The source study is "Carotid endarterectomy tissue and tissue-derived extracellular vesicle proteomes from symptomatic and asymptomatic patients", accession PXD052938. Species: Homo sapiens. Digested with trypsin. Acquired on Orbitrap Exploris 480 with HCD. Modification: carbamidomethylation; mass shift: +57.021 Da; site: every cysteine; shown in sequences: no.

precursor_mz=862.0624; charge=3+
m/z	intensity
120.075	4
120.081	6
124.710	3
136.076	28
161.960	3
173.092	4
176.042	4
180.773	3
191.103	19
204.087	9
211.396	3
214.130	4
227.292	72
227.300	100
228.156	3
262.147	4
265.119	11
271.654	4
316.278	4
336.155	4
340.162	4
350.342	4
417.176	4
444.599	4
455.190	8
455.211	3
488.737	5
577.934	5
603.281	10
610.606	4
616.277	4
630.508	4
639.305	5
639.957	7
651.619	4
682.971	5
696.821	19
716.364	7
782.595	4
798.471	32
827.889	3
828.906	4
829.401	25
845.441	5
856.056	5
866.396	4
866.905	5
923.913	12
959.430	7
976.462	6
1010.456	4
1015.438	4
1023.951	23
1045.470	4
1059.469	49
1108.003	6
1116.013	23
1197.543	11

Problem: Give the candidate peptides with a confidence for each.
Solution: YRGSIHDFPGFDPNQDAEALYTA
Match confidence: 99%

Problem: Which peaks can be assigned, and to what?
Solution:
120.081 → Imm-F
136.076 → Imm-Y
173.092 → y2-H2O
191.103 → y2
214.130 → internal RG
265.119 → internal YT
336.155 → y3-H2O
340.162 → internal PNQ
417.176 → internal DFPG
455.190 → internal DPNQ
488.737 → b8++
639.305 → b11++
696.821 → b12++
829.401 → b7
856.056 → p-H2O+++
866.396 → b15++
866.905 → b15++ iso1
923.913 → b16++
959.430 → b17++
976.462 → b8
1015.438 → b18-NH3++
1023.951 → b18++
1059.469 → b19++
1116.013 → b20++
1197.543 → b21++

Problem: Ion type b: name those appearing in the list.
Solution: b7, b8, b11, b12, b15, b16, b17, b18, b19, b20 and b21.